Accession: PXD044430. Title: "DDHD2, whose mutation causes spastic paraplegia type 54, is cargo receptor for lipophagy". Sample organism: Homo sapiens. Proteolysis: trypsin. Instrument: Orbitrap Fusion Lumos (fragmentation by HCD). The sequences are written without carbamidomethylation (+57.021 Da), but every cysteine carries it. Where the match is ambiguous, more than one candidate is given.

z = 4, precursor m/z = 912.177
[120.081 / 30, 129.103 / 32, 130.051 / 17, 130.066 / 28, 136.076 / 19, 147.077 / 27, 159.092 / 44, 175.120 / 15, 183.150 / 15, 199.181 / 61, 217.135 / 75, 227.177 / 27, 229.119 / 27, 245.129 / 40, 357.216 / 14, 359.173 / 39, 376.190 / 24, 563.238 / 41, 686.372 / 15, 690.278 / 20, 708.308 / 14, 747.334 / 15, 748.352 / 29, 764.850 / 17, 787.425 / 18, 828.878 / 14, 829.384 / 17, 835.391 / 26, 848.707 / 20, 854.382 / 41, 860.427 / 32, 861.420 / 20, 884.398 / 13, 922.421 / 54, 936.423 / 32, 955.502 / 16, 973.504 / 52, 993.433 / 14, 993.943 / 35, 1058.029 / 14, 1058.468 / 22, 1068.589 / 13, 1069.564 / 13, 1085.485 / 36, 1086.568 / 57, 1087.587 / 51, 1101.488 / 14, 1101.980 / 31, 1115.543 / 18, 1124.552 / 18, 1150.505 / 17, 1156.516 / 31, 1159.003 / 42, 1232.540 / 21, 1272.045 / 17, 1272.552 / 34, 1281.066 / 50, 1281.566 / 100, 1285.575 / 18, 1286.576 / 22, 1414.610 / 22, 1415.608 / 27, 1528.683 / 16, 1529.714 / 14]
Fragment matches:
175.120,y1
563.238,y5
748.352,y7
835.391,y8
922.421,y9
1085.485,y10
1156.516,y11
1285.575,y12
1414.610,y13
993.433,y18^2
1101.488,y20^2
227.177,b2
686.372,b6
787.425,b7
973.504,b8
1272.045,y23-NH3^2
955.502,b8-H2O
1068.589,b9-H2O
1069.564,b9-NH3
199.181,a2
359.173,internal PFN
690.278,internal PFNSED
120.081,imm(F)
136.076,imm(Y)
159.092,imm(W)
1101.980,y20^2+i
1272.552,y23-NH3^2+i
1286.576,y12+i
1415.608,y13+i
Sequence: IIDSKETWIPFNSEDSQQLEEAYSSGKGCNGR - 0.99
Mods: only the fixed ones
Formula: C155H237N43O57S
Matched intensity: 44%
Bonds covered: 15 of 31
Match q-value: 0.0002
Protein: Triacylglycerol hydrolase DDHD2 (DDHD2, O94830)
Protein positions: 49-80
Observed mass: 3644.679 Da